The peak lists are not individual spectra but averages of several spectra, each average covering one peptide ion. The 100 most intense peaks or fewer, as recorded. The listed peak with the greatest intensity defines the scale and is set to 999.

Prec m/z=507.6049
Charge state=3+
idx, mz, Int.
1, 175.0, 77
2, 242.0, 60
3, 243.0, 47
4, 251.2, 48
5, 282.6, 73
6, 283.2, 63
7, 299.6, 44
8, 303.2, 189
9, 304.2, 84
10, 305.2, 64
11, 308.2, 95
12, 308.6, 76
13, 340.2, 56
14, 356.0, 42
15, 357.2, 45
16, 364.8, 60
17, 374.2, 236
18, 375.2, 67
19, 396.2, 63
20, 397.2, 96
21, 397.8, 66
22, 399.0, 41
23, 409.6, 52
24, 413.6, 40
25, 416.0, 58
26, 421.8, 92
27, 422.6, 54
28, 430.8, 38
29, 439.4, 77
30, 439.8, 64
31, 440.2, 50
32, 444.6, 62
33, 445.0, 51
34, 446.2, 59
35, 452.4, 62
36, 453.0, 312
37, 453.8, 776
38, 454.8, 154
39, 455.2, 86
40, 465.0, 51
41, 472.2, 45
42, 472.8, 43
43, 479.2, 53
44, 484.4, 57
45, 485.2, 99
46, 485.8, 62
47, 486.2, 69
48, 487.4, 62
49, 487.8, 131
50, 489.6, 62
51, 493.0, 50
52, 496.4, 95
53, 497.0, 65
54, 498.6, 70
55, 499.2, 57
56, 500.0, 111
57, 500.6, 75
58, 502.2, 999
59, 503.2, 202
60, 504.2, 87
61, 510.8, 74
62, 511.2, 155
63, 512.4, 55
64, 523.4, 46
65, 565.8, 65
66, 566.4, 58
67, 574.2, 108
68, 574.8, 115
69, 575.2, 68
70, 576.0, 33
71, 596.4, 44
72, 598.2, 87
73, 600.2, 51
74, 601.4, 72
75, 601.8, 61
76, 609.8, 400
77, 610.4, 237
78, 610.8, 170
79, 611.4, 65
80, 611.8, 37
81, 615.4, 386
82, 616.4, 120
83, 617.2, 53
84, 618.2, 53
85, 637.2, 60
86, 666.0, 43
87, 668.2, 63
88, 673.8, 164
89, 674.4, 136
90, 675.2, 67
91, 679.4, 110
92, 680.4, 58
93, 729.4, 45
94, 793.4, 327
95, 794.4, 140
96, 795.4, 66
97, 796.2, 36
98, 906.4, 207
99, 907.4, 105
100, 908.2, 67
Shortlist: {"HEMLPANLLQAQR": 0.99}
PTMs: none
Calculated monoisotopic mass: 1519.7929 Da
Residues whose order the peaks leave open: H1-L4, P5-A6
Matched peaks:
* 303.2 = y2
* 308.2 = y5(2+)
* 374.2 = y3
* 375.2 = y3+i
* 397.2 = b7(2+)
* 421.8 = y7(2+)
* 453.8 = b8(2+)
* 502.2 = y4
* 503.2 = y4+i
* 511.2 = b4
* 574.8 = b10(2+)
* 609.8 = b11(2+)
* 615.4 = y5
* 616.4 = y5+i
* 673.8 = b12(2+)
* 679.4 = b6
* 680.4 = b6+i
* 793.4 = b7
* 794.4 = b7+i
* 906.4 = b8
* 907.4 = b8+i

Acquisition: Organism of origin: Danio rerio. Fragmentation method: CID. MS2 resolution: low (0.5 m/z tolerance).